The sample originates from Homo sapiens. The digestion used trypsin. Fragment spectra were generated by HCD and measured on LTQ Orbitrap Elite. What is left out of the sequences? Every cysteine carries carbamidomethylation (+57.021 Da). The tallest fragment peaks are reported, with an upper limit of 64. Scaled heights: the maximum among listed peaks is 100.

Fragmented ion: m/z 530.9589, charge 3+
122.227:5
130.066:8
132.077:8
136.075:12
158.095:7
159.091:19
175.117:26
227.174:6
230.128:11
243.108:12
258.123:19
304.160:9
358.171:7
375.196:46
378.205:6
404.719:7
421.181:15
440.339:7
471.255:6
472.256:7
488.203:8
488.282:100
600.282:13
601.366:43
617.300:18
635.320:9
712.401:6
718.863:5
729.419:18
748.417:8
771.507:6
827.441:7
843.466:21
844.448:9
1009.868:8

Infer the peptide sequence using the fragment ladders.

Precursor record: m/z 530.9589 | charge 3+ | neutral mass 1589.855 Da.

y fragments, read from the C-terminus, starting with one water and one proton (19.018):
y1 175.117: +156.099 = R
y2 304.160: +129.043 = E
y3 375.196: +71.036 = A
y4 488.282: +113.086 = L/I
y5 601.366: +113.084 = L/I
y6 729.419: +128.053 = Q
y7 843.466: +114.047 = N
Taking the last y ion from MH+ leaves 747.40 = an unassigned stretch

b series, read from the N-terminus, beginning at a proton (1.007):
b2 258.123: +257.116 = tentatively A + W, or E + Q, order unknown
b3 421.181: +163.058 = Y
b5 635.320: +214.139 = tentatively L/I + T, order unknown

From b 635.320, y 843.466 and the neutral mass: 113.08 = L/I

Putting the steps together: [257.116 Da]Y[214.139 Da]LNQLLAER. This is not a full sequence. L = Leu or Ile.

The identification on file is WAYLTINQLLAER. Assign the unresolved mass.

257.116 Da is WA, whose residues add up to 257.116.
214.139 Da is LT, whose residues add up to 214.132.
Peptide mass: 1589.857 Da (calculated).

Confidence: 0.99
Explained peaks: 136.075 (imm(Y)), 158.095 (y1-NH3), 159.091 (imm(W)), 175.117 (y1), 227.174 (internal LL), 230.128 (a2), 243.108 (internal NQ), 258.123 (b2), 304.160 (y2), 358.171 (y3-NH3), 375.196 (y3), 421.181 (b3), 471.255 (y4-NH3), 488.282 (y4), 601.366 (y5), 617.300 (b5-H2O), 635.320 (b5), 712.401 (y6-NH3), 729.419 (y6), 843.466 (y7), 844.448 (b7-H2O)